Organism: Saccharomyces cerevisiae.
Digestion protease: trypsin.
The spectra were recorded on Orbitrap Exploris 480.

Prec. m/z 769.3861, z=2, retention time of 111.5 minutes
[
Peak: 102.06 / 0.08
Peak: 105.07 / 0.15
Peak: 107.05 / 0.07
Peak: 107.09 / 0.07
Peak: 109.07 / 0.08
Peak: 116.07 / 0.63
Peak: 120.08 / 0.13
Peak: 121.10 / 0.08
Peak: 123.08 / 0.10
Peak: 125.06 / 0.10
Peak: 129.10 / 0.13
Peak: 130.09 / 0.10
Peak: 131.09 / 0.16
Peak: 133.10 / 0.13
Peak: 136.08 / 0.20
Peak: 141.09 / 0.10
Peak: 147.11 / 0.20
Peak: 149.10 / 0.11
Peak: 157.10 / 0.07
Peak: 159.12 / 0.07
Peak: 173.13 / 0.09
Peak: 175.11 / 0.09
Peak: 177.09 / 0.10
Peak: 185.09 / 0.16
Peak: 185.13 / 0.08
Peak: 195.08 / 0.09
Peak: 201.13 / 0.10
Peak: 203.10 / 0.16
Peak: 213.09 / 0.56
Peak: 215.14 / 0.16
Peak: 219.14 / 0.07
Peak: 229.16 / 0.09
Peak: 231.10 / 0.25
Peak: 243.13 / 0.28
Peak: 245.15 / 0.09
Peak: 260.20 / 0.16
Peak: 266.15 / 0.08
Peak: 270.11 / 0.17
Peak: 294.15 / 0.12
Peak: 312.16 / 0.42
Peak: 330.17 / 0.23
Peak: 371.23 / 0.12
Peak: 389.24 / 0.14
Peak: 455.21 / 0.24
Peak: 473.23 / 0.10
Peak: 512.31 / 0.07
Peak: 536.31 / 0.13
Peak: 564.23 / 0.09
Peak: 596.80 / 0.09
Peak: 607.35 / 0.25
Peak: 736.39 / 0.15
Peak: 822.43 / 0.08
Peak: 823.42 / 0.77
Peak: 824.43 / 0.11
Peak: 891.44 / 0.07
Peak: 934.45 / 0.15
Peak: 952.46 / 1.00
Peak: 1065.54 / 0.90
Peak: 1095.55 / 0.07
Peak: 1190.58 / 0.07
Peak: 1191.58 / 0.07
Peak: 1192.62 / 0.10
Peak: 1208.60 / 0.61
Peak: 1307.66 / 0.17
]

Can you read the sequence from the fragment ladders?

For precursor m/z 769.3861 and charge 2+: neutral mass 1536.758 Da.

y series, reading in from the C-terminus, initial value water plus a proton (19.018):
y1 147.11: +128.09 = K
y2 260.20: +113.09 = L/I
y3 389.24: +129.04 = E
y4 536.31: +147.07 = F
y5 607.35: +71.04 = A
y6 736.39: +129.04 = E
y7 823.42: +87.03 = S
y8 952.46: +129.04 = E
y9 1065.54: +113.08 = L/I
y10 1208.60: +143.06 = E(+14.02)
y11 1307.66: +99.06 = V
Step from the last y ion to MH+: 230.10 = perhaps E + T, or M + V (order unknown)

For the b series, read from the N-terminus and start from a proton (1.007):
b2 231.10: +230.09 = perhaps E + T, or M + V (order unknown)
b3 330.17: +99.07 = V
b4 473.23: +143.06 = E(+14.02)

These singly charged ions give only part of the sequence: [230.09]VE[+14.0157]LESEAFELK. Read L as L or I.

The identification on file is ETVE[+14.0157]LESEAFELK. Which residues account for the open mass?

- ET: calculated 230.090, observed 230.09
The whole peptide comes to 1536.756 Da, against 1536.758 measured.

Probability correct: 0.90
Annotation:
mz,ion
147.11,y1
260.20,y2
389.24,y3
536.31,y4
607.35,y5
736.39,y6
823.42,y7
952.46,y8
1065.54,y9
1208.60,y10
1307.66,y11
231.10,b2
330.17,b3
473.23,b4
129.10,y1-H2O
130.09,y1-NH3
371.23,y3-H2O
934.45,y8-H2O
1191.58,y10-NH3
213.09,b2-H2O
312.16,b3-H2O
455.21,b4-H2O
102.06,a1
203.10,a2
215.14,internal-VE[+14.0157]-CO
243.13,internal-VE[+14.0157]
120.08,Imm-F